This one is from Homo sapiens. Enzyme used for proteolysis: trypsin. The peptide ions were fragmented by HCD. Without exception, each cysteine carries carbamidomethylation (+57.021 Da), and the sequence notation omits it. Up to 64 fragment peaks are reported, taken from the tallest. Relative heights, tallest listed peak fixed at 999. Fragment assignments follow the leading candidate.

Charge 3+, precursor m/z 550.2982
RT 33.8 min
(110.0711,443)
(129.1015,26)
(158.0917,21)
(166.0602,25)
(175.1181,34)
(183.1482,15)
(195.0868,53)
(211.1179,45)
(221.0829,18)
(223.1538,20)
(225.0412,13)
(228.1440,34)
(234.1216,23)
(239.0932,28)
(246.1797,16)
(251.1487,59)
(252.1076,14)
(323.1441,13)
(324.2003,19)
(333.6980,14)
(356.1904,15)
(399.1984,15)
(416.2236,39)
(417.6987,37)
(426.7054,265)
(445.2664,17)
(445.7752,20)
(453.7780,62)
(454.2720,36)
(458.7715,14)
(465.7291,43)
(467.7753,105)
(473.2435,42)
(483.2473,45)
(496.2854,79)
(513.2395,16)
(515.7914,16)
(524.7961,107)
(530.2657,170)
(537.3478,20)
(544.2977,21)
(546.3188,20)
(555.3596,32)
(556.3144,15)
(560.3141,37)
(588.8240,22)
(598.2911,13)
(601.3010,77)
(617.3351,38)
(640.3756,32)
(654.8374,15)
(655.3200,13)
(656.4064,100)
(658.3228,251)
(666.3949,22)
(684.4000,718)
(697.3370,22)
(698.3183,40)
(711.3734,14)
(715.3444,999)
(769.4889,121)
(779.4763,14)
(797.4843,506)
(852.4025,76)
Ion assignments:
| m/z | ion |
|---|---|
| 175.1181 | y1 |
| 416.2236 | y4 |
| 473.2435 | y5 |
| 530.2657 | y6 |
| 601.3010 | y7 |
| 658.3228 | y8 |
| 715.3444 | y9 |
| 852.4025 | y10 |
| 426.7054 | y10(2+) |
| 483.2473 | y11(2+) |
| 598.2911 | y13(2+) |
| 654.8374 | y14(2+) |
| 711.3734 | y15(2+) |
| 228.1440 | b2 |
| 555.3596 | b5 |
| 684.4000 | b6 |
| 797.4843 | b7 |
| 467.7753 | b8(2+) |
| 496.2854 | b9(2+) |
| 524.7961 | b10(2+) |
| 560.3141 | b11(2+) |
| 588.8240 | b12(2+) |
| 617.3351 | b13(2+) |
| 158.0917 | y1-NH3 |
| 399.1984 | y4-NH3 |
| 513.2395 | y6-NH3 |
| 697.3370 | y9-H2O |
| 698.3183 | y9-NH3 |
| 417.6987 | y10-H2O(2+) |
| 211.1179 | b2-NH3 |
| 324.2003 | b3-NH3 |
| 537.3478 | b5-H2O |
| 666.3949 | b6-H2O |
| 333.6980 | b6-H2O(2+) |
| 779.4763 | b7-H2O |
| 458.7715 | b8-H2O(2+) |
| 515.7914 | b10-H2O(2+) |
| 656.4064 | a6 |
| 769.4889 | a7 |
| 544.2977 | p-H2O(3+) |
| 195.0868 | HG internal |
| 223.1538 | IH-CO internal |
| 251.1487 | IH internal |
| 252.1076 | HGG internal |
| 323.1441 | HGGA internal |
| 110.0711 | imm(H) |
Proposed sequence: ARLLTEIHGGAGGPSGR
Reliability: very high
Formula: C69H117N25O22 | Mass error: -4.7 ppm | Intensity explained: 92% | Cleavages seen: 13 of 16 | Source protein: Ubiquitin-conjugating enzyme E2 S (UBE2S, Q16763) | Protein's organism: Homo sapiens | Measured neutral mass: 1647.873 Da | Residues the ladder does not order: A1-R2, P14-G16